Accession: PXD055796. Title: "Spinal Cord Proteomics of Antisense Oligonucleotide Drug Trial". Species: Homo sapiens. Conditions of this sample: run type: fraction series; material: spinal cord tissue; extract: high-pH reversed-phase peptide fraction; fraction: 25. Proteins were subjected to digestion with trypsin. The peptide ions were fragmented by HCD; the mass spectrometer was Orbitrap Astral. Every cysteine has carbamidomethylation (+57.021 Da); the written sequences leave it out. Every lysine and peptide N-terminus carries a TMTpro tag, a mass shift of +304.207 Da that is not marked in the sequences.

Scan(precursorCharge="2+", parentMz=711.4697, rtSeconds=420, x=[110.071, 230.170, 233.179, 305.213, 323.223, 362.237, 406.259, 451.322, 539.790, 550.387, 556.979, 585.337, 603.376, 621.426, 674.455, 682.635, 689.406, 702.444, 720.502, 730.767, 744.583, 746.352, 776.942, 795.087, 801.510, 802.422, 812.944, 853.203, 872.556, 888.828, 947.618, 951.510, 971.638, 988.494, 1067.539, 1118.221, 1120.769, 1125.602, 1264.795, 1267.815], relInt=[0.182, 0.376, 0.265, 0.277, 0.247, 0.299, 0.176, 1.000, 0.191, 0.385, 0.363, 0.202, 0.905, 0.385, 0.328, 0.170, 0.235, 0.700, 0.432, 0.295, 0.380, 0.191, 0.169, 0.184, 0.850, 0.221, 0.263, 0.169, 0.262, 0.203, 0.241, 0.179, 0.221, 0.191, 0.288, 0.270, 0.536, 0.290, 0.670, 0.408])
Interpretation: GLQVVAVK - 0.99
Mods: only the fixed ones
Chemical formula: C53[13C]14H118N12[15N]4O16
Calculated monoisotopic mass: 1420.9263 Da
Error: -1.0 ppm
Share of listed intensity explained: 46%
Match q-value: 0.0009
Neutral mass: 1420.925 Da
Order not fixed by the main ion series: none
Ions assigned: 451.322 [y1], 603.376 [b3], 801.510 [b5], 702.444 [b4], 720.502 [y4], 621.426 [y3], 550.387 [y2], 674.455 [a4], 362.237 [b1], 305.213 [intact tag], 872.556 [b6], 947.618 [y6], 971.638 [b7]